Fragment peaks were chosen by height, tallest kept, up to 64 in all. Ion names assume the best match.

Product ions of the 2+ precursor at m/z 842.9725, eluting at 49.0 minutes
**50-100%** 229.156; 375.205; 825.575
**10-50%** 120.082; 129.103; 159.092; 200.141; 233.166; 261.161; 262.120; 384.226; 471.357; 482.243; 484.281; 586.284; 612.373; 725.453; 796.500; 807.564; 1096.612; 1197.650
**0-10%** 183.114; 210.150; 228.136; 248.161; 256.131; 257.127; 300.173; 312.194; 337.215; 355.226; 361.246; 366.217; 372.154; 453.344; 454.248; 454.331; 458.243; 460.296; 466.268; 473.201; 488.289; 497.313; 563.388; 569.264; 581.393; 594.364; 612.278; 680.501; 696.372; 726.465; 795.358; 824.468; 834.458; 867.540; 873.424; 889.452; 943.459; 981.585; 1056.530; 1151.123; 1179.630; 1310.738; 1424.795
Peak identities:
m/z 229.156: y2 +PL
m/z 484.281: y5 +PGT
m/z 612.373: y6 +K
m/z 725.453: y7 +I
m/z 796.500: y8 +A
m/z 867.540: y9 +A
m/z 981.585: y10 +N
m/z 1096.612: y11 +D
m/z 1197.650: y12 +T
m/z 1310.738: y13 +I
m/z 1424.795: y14 +N
m/z 261.161: b2 +IF
m/z 375.205: b3 +N
m/z 488.289: b4 +I
m/z 889.452: b8
m/z 312.194: y3-H2O
m/z 466.268: y5-H2O
m/z 594.364: y6-H2O
m/z 1179.630: y12-H2O
m/z 943.459: b9-NH3
m/z 1056.530: b10-NH3
m/z 233.166: a2
m/z 460.296: a4
m/z 834.458: precursor-NH3++
m/z 200.141: int(NI-CO)
m/z 228.136: int(NI)
m/z 256.131: int(PGT)
m/z 257.127: int(NAA)
m/z 262.120: int(FN)
m/z 372.154: int(DNAA)
m/z 384.226: int(KPGT)
m/z 120.082: Imm-F
Proposed peptides:
1. IFNITDNAAIKPGTPL	99%
Modified residues: none; Intensity explained: 58%; Backbone bonds with an ion: 11 of 15; Organism: Homo sapiens; Observed mass: 1683.930 Da

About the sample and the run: Sample species: Homo sapiens. Precursors were fragmented using HCD.